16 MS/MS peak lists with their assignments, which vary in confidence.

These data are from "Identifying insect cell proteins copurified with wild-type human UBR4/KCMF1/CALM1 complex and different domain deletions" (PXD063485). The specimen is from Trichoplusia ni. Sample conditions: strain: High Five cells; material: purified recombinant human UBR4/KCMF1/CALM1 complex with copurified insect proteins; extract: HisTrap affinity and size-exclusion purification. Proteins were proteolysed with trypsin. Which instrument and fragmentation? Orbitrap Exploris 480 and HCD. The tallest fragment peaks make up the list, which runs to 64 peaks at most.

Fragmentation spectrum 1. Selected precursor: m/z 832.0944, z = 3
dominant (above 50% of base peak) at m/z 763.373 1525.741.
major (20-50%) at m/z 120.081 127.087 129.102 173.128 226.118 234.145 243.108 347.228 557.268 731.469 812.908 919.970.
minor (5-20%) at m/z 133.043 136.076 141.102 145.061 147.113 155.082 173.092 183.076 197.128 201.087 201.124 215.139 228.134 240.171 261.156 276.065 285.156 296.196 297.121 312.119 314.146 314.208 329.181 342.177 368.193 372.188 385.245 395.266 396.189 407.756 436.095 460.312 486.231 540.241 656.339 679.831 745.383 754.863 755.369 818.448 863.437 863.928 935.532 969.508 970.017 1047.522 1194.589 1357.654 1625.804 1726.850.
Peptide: (+43.01)-TVQNAVITVPAYFNDSQRQATK
Certainty: 90%
Mods: carbamylation on the N-terminus; Calculated mass: 2493.2612 Da; Precursor error: +0.1 ppm; Cleavages seen: 13 of 21; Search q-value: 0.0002; Order not fixed by the main ion series: V2-Q3, P10-A11, N14-D15, S16-T21
Fragment annotation:
120.081,imm. F
129.102,y1-H2O
136.076,imm. Y
145.061,b1
147.113,y1
155.082,int. AT-H2O
173.092,int. AT
173.128,int. TV-CO
197.128,int. VP
201.124,int. TV
215.139,int. IT
226.118,b2-H2O
228.134,int. VQ
243.108,int. QN
285.156,int. NAV
296.196,int. VIT-H2O
314.146,int. QNA
314.208,int. VIT
342.177,int. VQN
372.188,b3
385.245,int. AVIT
486.231,b4
540.241,b5-NH3
557.268,b5
656.339,b6
754.863,y13-NH3 2+
755.369,y13-NH3 2+ M+1
763.373,y13 2+
812.908,y14 2+
818.448,y7
863.437,y15 2+
919.970,y16 2+
969.508,y17 2+
970.017,y17 2+ M+1
1047.522,y9
1194.589,y10
1357.654,y11
1525.741,y13

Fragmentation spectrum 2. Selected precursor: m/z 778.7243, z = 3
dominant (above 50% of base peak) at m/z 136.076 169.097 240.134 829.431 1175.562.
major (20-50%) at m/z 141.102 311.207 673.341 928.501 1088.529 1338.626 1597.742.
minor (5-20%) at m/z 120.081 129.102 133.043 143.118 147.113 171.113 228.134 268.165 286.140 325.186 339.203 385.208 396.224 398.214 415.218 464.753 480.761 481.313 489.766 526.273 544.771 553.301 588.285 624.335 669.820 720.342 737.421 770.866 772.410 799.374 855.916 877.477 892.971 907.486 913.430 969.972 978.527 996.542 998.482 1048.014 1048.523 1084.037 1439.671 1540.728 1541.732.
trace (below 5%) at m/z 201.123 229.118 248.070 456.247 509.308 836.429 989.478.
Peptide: APAVGIDLGTTYSC(+57.02)VGVFQH(+57.02)GK
Certainty: 75%
Fragment annotation:
120.081,imm. F
129.102,y1-H2O
133.043,imm. C(cam)
136.076,imm. Y
141.102,a2
143.118,int. AV-CO
147.113,y1
169.097,b2
171.113,int. AV
201.123,int. ID-CO
228.134,int. AVG
229.118,int. ID
240.134,b3
248.070,int. SC(+57.02)
268.165,int. PAV
286.140,int. GID
311.207,a4
325.186,int. PAVG
339.203,b4
385.208,int. VGID
396.224,b5
398.214,y3
415.218,y7 2+
464.753,y8 2+
481.313,a6
509.308,b6
526.273,y4
544.771,y9 2+
553.301,int. PAVGID
588.285,y10 2+
624.335,b7
669.820,y11 2+
673.341,y5
720.342,y12 2+
737.421,b8
770.866,y13 2+
772.410,y6
799.374,y14 2+
829.431,y7
855.916,y15 2+
877.477,b10-H2O
913.430,y16 2+
928.501,y8
969.972,y17 2+
978.527,b11-H2O
989.478,y18-H2O 2+
996.542,b11
998.482,y18 2+
1048.014,y19 2+
1048.523,y19 2+ M+1
1088.529,y9
1175.562,y10
1338.626,y11
1439.671,y12
1540.728,y13
1541.732,y13 M+1
1597.742,y14

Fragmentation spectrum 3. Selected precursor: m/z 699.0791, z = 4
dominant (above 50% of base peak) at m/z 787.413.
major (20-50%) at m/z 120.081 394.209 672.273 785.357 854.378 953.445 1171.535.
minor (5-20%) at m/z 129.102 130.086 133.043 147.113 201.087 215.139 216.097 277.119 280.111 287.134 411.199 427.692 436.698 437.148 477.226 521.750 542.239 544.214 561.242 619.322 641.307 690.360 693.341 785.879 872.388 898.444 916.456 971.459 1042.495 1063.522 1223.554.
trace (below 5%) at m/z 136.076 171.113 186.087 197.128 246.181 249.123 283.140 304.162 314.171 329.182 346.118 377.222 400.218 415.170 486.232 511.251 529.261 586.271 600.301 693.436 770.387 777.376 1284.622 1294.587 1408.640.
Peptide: (+43.01)-AYHEQLSVAEITNAC(+57.02)FEPANQMVK
Certainty: 75%
Fragment annotation:
120.081,imm. F
129.102,y1-H2O
130.086,y1-NH3
133.043,imm. C(cam)
136.076,imm. Y
147.113,y1
171.113,int. VA
186.087,int. NA
197.128,int. IT-H2O
201.087,int. AE
215.139,int. IT
216.097,int. TN
246.181,y2
249.123,int. FE-CO
277.119,int. FE
283.140,int. PAN
287.134,int. TNA
314.171,int. AEI
329.182,int. QLS
346.118,int. NAC(+57.02)
377.222,y3
394.209,y7 2+
400.218,int. ITNA
411.199,int. PANQ
415.170,b3
427.692,b7-H2O 2+
436.698,b7 2+
437.148,int. C(+57.02)FE
477.226,b8-H2O 2+
486.232,b8 2+
521.750,b9 2+
542.239,int. PANQM
544.214,b4
586.271,b10 2+
619.322,y5
641.307,int. PANQMV
672.273,b5
690.360,y6
693.341,b12 2+
770.387,y7-NH3
785.357,b6
785.879,b14 2+
787.413,y7
854.378,b7-H2O
872.388,b7
898.444,y8-H2O
916.456,y8
953.445,b8-H2O
971.459,b8
1042.495,b9
1063.522,y9
1171.535,b10
1223.554,y10
1284.622,b11
1294.587,y11
1408.640,y12

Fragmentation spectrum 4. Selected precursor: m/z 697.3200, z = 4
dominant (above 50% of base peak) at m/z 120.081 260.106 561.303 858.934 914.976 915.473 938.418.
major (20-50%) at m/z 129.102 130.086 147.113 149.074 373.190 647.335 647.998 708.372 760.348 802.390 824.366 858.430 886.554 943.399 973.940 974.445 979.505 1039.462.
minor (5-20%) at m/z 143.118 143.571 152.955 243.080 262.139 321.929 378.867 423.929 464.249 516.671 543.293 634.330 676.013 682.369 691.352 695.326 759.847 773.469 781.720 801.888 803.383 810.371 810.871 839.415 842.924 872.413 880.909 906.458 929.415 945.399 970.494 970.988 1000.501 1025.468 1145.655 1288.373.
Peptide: EIDERNRPYTDEELDAMFPPGYK with an M+1 precursor
Certainty: 90%
Mods: none; Calculated mass: 2784.2701 Da; Cleavages seen: 10 of 22; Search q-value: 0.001; Order not fixed by the main ion series: E1-D11, P20-Y22
Fragment annotation:
120.081,imm. F
129.102,y1-H2O
130.086,y1-NH3
147.113,y1
464.249,y4
561.303,y5
691.352,y6-NH3
695.326,b11 2+
708.372,y6
759.847,b12 2+
760.348,b12 2+ M+1
824.366,b13 2+
839.415,y7
880.909,b14 2+
929.415,b15-H2O 2+
938.418,b15 2+
973.940,b16 2+
974.445,b16 2+ M+1
1025.468,y9
1039.462,b17 2+

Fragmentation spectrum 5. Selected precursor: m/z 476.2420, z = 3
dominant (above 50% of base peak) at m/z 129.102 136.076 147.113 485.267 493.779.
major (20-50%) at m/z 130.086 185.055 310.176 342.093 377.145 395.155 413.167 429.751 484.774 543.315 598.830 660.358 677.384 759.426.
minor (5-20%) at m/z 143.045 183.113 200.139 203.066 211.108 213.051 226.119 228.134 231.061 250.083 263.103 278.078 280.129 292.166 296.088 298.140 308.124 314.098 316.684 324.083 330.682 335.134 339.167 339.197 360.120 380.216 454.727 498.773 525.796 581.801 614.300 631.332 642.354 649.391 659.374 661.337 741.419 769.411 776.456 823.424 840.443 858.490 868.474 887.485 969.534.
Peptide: DDE(-18.01)VQVVRGHYK
Certainty: 90%
Mods: dehydration on E3; Calculated mass: 1425.7001 Da; Precursor error: +2.9 ppm; Cleavages seen: 8 of 11; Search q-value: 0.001; Protein match: 60S ribosomal protein L26 (LOC113505833, A0A7E5WUF4); Taxon: Trichoplusia ni; Order not fixed by the main ion series: R8-H10
Fragment annotation:
129.102,y1-H2O
130.086,y1-NH3
136.076,imm. Y
147.113,y1
183.113,int. E(-18.01)V-CO
200.139,int. VQ-CO
203.066,a2
211.108,int. E(-18.01)V
213.051,b2-H2O
228.134,int. VQ
231.061,b2
292.166,y2-H2O
310.176,y2
314.098,a3
324.083,b3-H2O
330.682,y5 2+
339.167,int. E(-18.01)VQ
342.093,b3
380.216,y6 2+
429.751,y7 2+
485.267,y8-NH3 2+
493.779,y8 2+
543.315,y9 2+
598.830,y10 2+
660.358,y5
759.426,y6
858.490,y7
969.534,y8-NH3

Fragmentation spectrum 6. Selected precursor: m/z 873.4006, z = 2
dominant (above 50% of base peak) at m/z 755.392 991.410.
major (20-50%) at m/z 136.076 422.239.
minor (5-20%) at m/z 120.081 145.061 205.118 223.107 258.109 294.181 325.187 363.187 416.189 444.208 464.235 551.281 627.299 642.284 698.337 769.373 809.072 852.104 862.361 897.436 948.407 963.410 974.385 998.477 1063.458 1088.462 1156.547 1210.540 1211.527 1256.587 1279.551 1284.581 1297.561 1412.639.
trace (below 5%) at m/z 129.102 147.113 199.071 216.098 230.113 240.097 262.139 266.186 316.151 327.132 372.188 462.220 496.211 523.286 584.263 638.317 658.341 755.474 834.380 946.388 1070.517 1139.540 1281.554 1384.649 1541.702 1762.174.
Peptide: (+43.01)-SERPEGYEPPVQESV
Certainty: 75%
Fragment annotation:
136.076,imm. Y
205.118,y2
230.113,int. QE-CO
240.097,int. QE-H2O
258.109,int. QE
294.181,int. PPV
316.151,y3-H2O
325.187,int. PVQ
416.189,b3
422.239,int. PPVQ
444.208,y4-H2O
462.220,y4
496.211,b8 2+
551.281,int. PPVQE
584.263,b10-H2O 2+
638.317,int. PPVQES
642.284,b5
658.341,y6
755.392,y7
862.361,b7
963.410,a8
974.385,b8-NH3
991.410,b8
1088.462,b9
1256.587,a11
1284.581,b11
1384.649,a12
1412.639,b12

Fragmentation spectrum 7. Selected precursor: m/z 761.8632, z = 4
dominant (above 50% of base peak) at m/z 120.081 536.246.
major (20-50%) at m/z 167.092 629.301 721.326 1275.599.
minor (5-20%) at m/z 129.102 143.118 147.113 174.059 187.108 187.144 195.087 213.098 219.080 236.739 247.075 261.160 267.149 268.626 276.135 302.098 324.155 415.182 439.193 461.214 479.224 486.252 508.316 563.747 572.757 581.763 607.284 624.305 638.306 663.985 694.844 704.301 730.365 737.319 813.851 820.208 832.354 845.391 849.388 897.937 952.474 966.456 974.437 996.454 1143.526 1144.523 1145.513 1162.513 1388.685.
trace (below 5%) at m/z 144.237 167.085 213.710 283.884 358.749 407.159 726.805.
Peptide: MDDGQVRTASTIIADDVIFFQNAPPEH(+57.02)
Certainty: 75%
Fragment annotation:
120.081,imm. F
195.087,y1-H2O
213.098,y1
219.080,a2
247.075,b2
261.160,int. IF
268.626,y4 2+
276.135,int. FQ
302.098,int. ADD
324.155,int. PPE
415.182,int. IADD
439.193,y3
461.214,int. FQNA
536.246,y4
563.747,y9-NH3 2+
572.757,b11-H2O 2+
581.763,b11 2+
607.284,y5
629.301,b12-H2O 2+
638.306,b12 2+
694.844,b13 2+
704.301,y6-NH3
721.326,y6
730.365,b14 2+
832.354,y7-NH3
845.391,b16 2+
849.388,y7
974.437,b9
996.454,y8
1143.526,y9
1162.513,b11
1275.599,b12
1388.685,b13

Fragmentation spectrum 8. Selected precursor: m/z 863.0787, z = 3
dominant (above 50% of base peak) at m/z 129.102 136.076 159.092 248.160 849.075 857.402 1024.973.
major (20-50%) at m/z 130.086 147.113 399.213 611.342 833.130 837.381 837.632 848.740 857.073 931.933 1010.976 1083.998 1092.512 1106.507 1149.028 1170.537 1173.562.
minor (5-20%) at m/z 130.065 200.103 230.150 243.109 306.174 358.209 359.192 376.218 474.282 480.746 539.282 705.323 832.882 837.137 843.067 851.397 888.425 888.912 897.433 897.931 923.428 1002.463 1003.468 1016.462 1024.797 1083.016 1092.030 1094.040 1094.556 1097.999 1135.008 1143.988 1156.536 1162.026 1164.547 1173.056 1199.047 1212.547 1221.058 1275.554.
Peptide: (+43.01)-AQYEEIAQRSRAEAESWYQTK
Certainty: 35%
Fragment annotation:
129.102,y1-H2O
130.086,y1-NH3
136.076,imm. Y
147.113,y1
159.092,imm. W
200.103,int. AQ
230.150,y2-H2O
243.109,b2
248.160,y2
358.209,y3-H2O
359.192,y3-NH3
376.218,y3
539.282,y4
857.073,precursor-H2O 3+
857.402,precursor-NH3 3+
888.425,b15 2+
897.433,y15-NH3 2+
897.931,y15-NH3 2+ M+1
923.428,y7-H2O
931.933,b16 2+
1016.462,b17-NH3 2+
1024.973,b17 2+
1083.016,y18-NH3 2+
1097.999,b18-NH3 2+
1106.507,b18 2+
1162.026,b19-NH3 2+
1164.547,y19-NH3 2+
1170.537,b19 2+
1173.056,y19 2+
1173.562,y19 2+ M+1
1212.547,y10
1221.058,b20 2+

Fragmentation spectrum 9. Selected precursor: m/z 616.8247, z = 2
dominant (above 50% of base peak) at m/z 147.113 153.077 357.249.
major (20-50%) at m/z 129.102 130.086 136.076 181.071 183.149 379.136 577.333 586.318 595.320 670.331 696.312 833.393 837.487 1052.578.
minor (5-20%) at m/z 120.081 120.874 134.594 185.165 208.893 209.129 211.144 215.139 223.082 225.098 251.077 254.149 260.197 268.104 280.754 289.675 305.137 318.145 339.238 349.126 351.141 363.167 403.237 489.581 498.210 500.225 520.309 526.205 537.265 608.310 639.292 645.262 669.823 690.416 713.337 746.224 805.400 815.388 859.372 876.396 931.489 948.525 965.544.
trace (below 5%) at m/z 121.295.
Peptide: (+43.01)-HSQFIGYPIK
Certainty: 90%
Mods: carbamylation on the N-terminus; Calculated mass: 1231.6350 Da; Precursor error: -0.1 ppm; Cleavages seen: 9 of 9; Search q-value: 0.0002; Protein match: Heat shock protein 83 (LOC113496266, A0A7E5VSK5); Taxon: Trichoplusia ni; Order not fixed by the main ion series: none
Fragment annotation:
120.081,imm. F
129.102,y1-H2O
130.086,y1-NH3
136.076,imm. Y
147.113,y1
153.077,a1
181.071,b1
183.149,int. PI-CO
211.144,int. PI
260.197,y2
268.104,b2
318.145,int. GYP
339.238,y3-H2O
357.249,y3
363.167,int. SQF
379.136,b3-NH3
520.309,y4
526.205,b4-NH3
577.333,y5
608.310,precursor-NH3 2+
639.292,b5-NH3
690.416,y6
696.312,b6-NH3
713.337,b6
837.487,y7
859.372,b7-NH3
876.396,b7
948.525,y8-NH3
965.544,y8
1052.578,y9

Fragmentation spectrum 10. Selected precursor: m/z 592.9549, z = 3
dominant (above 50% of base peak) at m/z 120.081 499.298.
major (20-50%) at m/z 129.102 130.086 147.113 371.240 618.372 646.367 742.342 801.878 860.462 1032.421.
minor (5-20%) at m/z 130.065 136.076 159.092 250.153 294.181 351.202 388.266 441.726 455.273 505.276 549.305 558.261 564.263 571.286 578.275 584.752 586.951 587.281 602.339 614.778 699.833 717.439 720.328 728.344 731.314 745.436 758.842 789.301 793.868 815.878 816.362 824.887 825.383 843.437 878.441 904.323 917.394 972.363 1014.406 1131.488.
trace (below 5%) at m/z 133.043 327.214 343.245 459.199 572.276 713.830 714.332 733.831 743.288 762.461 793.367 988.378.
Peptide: no reliable match

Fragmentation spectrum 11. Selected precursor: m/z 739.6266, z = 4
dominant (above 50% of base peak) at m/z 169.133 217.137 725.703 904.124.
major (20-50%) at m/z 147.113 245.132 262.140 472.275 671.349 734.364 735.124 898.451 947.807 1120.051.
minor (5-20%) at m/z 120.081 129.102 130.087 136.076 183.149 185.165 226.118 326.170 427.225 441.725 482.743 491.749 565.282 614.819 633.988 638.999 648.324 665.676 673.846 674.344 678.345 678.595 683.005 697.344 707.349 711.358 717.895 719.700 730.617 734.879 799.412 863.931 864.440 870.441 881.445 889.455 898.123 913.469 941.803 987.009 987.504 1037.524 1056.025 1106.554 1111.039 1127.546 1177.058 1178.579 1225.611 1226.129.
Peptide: LMTGGRQHTFVETESVRYVYQPLDK with an M+1 precursor
Certainty: 90%
Mods: none; Calculated mass: 2953.4756 Da; Cleavages seen: 11 of 24; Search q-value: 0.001; Protein match: Coatomer subunit delta (LOC113505136, A0A7E5WRU4); Taxon: Trichoplusia ni; Order not fixed by the main ion series: G4-H8, T13-Q21, P22-L23
Fragment annotation:
120.081,imm. F
129.102,y1-H2O
130.087,y1-NH3
136.076,imm. Y
147.113,y1
217.137,a2
226.118,int. QP
245.132,b2
262.140,y2
326.170,int. PLD
472.275,y4
482.743,b9-H2O 2+
491.749,b9 2+
565.282,b10 2+
614.819,b11 2+
678.345,y23 4+
678.595,y23 4+ M+1
734.879,precursor-H2O 4+
735.124,precursor-NH3 4+
799.412,y13 2+
863.931,y14 2+
864.440,y14 2+ M+1
870.441,y22 3+
881.445,b8
898.451,b23 3+
904.124,y23 3+
913.469,y15 2+
947.807,y24 3+
987.009,y16 2+
987.504,y16 2+ M+1
1037.524,y17 2+

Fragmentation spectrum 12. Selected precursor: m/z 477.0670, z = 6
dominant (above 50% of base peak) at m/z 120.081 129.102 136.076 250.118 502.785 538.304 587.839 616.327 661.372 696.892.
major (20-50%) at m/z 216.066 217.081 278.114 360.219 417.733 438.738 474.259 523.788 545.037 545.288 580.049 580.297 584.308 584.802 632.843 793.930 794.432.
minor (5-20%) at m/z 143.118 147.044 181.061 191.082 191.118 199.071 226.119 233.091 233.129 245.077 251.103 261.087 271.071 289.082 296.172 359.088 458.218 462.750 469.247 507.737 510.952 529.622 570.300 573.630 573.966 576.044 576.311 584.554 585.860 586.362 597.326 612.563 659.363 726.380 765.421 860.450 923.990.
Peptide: NYDEGTSDKPYGHAFVAGIDRYPRK with an M+1 precursor
Certainty: 98%
Mods: none; Calculated mass: 2855.3627 Da; Cleavages seen: 12 of 24; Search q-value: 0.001; Protein match: 60S ribosomal protein L27 (LOC113502118, A0A7E5WF28); Taxon: Trichoplusia ni; Order not fixed by the main ion series: N1-Y2, D3-T6, S7-K9, P10-Y11, G18-I19, R21-K25
Fragment annotation:
120.081,imm. F
129.102,y1-H2O
136.076,imm. Y
217.081,int. DE-CO
245.077,int. DE
250.118,a2
261.087,b2-NH3
278.114,b2
360.219,y5 2+
417.733,y6 2+
502.785,y8 2+
529.622,y14 3+
538.304,y9 2+
587.839,y10 2+
616.327,y16 3+
661.372,y11 2+
696.892,y12 2+
726.380,y19 3+
765.421,y13 2+
793.930,y14 2+
794.432,y14 2+ M+1
923.990,y16 2+

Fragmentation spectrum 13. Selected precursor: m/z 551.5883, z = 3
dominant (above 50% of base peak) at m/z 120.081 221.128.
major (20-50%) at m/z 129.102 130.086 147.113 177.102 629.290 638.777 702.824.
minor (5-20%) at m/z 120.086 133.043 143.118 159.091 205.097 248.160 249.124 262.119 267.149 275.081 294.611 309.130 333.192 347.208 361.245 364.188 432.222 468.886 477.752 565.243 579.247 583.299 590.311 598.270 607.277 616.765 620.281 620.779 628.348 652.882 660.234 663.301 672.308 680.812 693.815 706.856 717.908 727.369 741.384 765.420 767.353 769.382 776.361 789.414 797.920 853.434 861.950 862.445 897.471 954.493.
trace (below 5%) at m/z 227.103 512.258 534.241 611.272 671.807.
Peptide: TFFPEEVSSMVLTK with a calcium ion in place of two protons (+37.947 Da) (unlocalised)
Certainty: 90%
Fragment annotation:
120.081,imm. F
129.102,y1-H2O
130.086,y1-NH3
147.113,y1
221.128,a2
248.160,y2
249.124,b2
361.245,y3
468.886,y12 3+
620.281,y11-H2O 2+
620.779,y11-NH3 2+
629.290,y11 2+
660.234,b5
693.815,y12-H2O 2+
702.824,y12 2+
765.420,y7
767.353,y13-H2O 2+
776.361,y13 2+

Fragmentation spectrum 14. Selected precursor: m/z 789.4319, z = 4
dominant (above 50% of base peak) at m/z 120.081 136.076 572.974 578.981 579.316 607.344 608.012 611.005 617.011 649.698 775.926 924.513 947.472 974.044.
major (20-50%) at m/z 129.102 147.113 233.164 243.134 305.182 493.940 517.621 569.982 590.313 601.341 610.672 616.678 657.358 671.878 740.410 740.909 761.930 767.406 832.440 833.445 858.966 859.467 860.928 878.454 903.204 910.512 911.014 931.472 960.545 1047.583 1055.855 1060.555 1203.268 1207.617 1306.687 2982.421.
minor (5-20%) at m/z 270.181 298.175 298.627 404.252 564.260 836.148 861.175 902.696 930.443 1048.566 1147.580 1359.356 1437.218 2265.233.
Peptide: LVRELFRVAEEHAPSIVFIDEIDAVGTK with an M+1 precursor
Certainty: 90%
Mods: none; Calculated mass: 3152.6870 Da; Cleavages seen: 13 of 27; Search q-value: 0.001; Order not fixed by the main ion series: L1-E11, P14-S15, E21-I22, D23-A24, G26-T27
Fragment annotation:
120.081,imm. F
129.102,y1-H2O
147.113,y1
243.134,int. EL
298.175,int. PSI
305.182,y3
404.252,y4
493.940,b12 3+
517.621,b13 3+
578.981,b15 3+
579.316,b15 3+ M+1
590.313,y6
616.678,b16 3+
617.011,b16 3+ M+1
649.698,b17 3+
671.878,b11 2+
740.410,b12 2+
740.909,b12 2+ M+1
767.406,b13-NH3 2+
775.926,b13 2+
832.440,y8
833.445,y8 M+1
858.966,b15-H2O 2+
859.467,b15-H2O 2+ M+1
924.513,b16 2+
930.443,y9-NH3
947.472,y9
974.044,b17 2+
1047.583,b18 2+
1060.555,y10
1207.617,y11
1306.687,y12

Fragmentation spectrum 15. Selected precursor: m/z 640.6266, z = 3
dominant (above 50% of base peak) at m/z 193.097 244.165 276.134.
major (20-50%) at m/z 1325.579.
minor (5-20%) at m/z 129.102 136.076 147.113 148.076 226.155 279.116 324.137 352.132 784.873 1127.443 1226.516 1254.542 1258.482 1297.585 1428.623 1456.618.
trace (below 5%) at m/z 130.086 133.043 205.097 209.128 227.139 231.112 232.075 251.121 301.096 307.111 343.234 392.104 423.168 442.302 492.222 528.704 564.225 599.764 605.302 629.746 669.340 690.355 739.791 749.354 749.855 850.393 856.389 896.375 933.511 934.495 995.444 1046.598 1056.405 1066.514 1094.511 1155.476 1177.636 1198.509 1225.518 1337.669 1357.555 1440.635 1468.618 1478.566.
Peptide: (+57.02)-YMAC(+57.02)C(+57.02)MLYRGDVVPK
Certainty: 85%
Mods: carbamidomethylation on the N-terminus, carbamidomethylation on C4 and carbamidomethylation on C5; Calculated mass: 1918.8562 Da; Precursor error: +0.9 ppm; Cleavages seen: 11 of 14; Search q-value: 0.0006; Order not fixed by the main ion series: Y8-D11
Fragment annotation:
129.102,y1-H2O
130.086,y1-NH3
133.043,imm. C(cam)
136.076,imm. Y
147.113,y1
193.097,a1
226.155,y2-H2O
227.139,y2-NH3
232.075,int. AC(+57.02)
244.165,y2
324.137,a2
343.234,y3
352.132,b2
392.104,int. AC(+57.02)C(+57.02)
423.168,b3
442.302,y4
492.222,int. YRGD
669.340,y11 2+
739.791,b11 2+
749.354,y12 2+
749.855,y12 2+ M+1
784.873,y13 2+
850.393,y14 2+
933.511,y8
1046.598,y9
1177.636,y10
1337.669,y11
1478.566,b11

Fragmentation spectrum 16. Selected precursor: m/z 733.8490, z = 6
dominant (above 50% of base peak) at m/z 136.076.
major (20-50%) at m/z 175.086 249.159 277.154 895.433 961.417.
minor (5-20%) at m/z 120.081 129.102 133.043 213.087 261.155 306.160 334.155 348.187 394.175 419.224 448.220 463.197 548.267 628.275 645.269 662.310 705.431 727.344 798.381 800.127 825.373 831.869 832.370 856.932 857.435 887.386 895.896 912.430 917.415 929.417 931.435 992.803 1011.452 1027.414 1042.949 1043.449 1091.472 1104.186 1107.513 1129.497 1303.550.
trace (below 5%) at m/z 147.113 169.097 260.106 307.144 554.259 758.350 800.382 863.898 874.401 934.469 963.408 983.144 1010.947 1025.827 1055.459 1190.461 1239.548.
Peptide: FWEIISDEHGIDPTGAYHGDSDLQLERINVYYNEASGGK with an M+2 precursor
Certainty: 90%
Mods: none; Calculated mass: 4395.0356 Da; Cleavages seen: 10 of 38; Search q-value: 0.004; Order not fixed by the main ion series: F1-W2, I4-Q24, L25-Y31
Fragment annotation:
120.081,imm. F
129.102,y1-H2O
136.076,imm. Y
147.113,y1
261.155,y3
306.160,a2
334.155,b2
348.187,y4
419.224,y5
463.197,b3
548.267,y6
662.310,y7
825.373,y8
856.932,y15 2+
857.435,y15 2+ M+1